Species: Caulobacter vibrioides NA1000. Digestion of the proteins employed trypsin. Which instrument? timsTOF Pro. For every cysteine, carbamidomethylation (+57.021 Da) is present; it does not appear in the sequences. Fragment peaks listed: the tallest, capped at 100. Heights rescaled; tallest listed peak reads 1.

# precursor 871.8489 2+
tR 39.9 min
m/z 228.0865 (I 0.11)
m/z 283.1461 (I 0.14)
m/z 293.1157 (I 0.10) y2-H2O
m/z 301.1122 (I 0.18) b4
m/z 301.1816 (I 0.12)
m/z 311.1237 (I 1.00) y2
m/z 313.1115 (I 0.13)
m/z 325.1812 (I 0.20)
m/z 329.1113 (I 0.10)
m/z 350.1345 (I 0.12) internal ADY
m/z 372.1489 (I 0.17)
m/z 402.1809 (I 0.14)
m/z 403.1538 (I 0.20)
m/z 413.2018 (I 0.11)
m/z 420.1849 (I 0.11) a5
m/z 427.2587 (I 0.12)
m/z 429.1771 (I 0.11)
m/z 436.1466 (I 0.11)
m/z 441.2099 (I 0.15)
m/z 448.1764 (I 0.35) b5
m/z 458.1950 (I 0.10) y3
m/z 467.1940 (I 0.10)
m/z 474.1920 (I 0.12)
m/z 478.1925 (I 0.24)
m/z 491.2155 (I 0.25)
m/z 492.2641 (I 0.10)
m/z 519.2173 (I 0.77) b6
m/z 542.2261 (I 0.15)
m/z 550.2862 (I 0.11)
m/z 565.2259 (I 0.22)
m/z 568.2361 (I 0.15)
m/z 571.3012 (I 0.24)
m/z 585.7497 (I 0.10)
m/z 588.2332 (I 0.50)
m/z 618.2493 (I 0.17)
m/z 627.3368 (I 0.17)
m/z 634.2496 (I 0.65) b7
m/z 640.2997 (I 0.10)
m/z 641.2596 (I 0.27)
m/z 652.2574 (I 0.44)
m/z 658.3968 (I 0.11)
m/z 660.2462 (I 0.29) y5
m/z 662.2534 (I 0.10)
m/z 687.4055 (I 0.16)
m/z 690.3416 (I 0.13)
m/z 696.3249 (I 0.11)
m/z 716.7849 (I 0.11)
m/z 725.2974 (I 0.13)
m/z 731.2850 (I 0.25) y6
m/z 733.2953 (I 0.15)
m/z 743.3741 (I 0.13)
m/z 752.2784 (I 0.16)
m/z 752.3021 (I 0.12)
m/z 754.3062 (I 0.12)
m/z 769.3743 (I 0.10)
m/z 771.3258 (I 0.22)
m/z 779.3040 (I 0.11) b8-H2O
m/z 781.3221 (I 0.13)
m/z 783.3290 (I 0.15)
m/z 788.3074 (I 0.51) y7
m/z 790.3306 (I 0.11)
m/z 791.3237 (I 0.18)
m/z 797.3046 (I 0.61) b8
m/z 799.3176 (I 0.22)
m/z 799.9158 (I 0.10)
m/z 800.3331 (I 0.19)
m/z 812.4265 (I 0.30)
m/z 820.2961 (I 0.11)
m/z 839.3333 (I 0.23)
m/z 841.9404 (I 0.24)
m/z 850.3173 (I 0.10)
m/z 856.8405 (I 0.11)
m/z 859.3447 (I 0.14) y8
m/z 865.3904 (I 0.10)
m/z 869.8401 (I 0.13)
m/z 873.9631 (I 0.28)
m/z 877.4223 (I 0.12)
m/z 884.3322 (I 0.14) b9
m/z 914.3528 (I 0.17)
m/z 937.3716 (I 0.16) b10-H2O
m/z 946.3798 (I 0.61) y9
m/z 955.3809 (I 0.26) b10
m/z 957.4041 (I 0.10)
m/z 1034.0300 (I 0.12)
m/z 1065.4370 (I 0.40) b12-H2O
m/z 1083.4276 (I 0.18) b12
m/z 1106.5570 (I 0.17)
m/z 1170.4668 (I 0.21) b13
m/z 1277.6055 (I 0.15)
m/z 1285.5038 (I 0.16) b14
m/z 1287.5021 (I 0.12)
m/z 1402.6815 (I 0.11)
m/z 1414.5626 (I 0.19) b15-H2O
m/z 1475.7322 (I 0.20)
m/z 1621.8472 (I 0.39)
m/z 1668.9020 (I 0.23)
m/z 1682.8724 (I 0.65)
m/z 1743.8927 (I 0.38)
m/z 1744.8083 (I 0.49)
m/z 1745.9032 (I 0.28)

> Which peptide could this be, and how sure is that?
1. GGDAFADYSAGASDFYE [0.99]

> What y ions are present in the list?
y2, y3, y5, y6, y7, y8 and y9.

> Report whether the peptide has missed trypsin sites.
No missed cleavages.

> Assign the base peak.
Ion: y2. m/z: 311.1237. Corresponds to the last 2 residues (YE), charge 1+.

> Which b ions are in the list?
b4, b5, b6, b7, b8, b9, b10, b12, b13 and b14.